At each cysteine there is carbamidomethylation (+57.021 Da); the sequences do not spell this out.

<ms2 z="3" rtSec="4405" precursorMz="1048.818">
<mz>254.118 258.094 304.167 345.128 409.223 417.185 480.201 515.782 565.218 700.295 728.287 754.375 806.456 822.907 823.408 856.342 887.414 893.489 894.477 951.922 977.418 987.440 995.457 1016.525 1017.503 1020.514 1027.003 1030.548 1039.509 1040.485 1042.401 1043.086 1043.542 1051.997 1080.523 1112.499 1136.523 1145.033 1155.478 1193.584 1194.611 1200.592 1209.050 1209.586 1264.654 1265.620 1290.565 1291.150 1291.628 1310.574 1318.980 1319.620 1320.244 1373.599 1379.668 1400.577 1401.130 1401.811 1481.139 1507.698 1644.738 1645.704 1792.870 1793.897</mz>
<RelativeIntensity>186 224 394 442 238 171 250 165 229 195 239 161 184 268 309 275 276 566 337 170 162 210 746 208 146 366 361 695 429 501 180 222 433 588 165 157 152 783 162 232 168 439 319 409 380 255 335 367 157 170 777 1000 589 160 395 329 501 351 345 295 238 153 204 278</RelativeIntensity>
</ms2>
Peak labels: 409.223 -> y3; 806.456 -> y7; 893.489 -> y8; 1030.548 -> y9; 515.782 -> y9 2+; 1193.584 -> y10; 1264.654 -> y11; 1379.668 -> y12; 754.375 -> y13 2+; 822.907 -> y14 2+; 887.414 -> y15 2+; 951.922 -> y16 2+; 995.457 -> y17 2+; 1051.997 -> y18 2+; 1145.033 -> y19 2+; 1209.050 -> y20 2+; 987.440 -> y24 3+; 345.128 -> b3; 565.218 -> b5; 856.342 -> b7; 1042.401 -> b8; 1155.478 -> b9; 1136.523 -> y19-NH3 2+; 1310.574 -> y22-NH3 2+; 823.408 -> y14 2+ isotope
Best hit: SPCYGYQWLSEEHQDAYHSANLVFSR - 99%
Mods: only the fixed ones
Calculated monoisotopic mass: 3143.3832 Da
Protein match: Alpha-2-macroglobulin (A2M, Q7SIH1)
Position in protein: 429-454
Peptide ends: one end was not made by the enzyme

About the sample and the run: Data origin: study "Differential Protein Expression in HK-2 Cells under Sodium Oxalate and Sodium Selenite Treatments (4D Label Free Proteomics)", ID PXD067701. Sample from Homo sapiens. Conditions of this sample: strain: HK-2; material: cells; treatment: sodium oxalate. Digestion: trypsin. These are HCD spectra acquired on Q Exactive.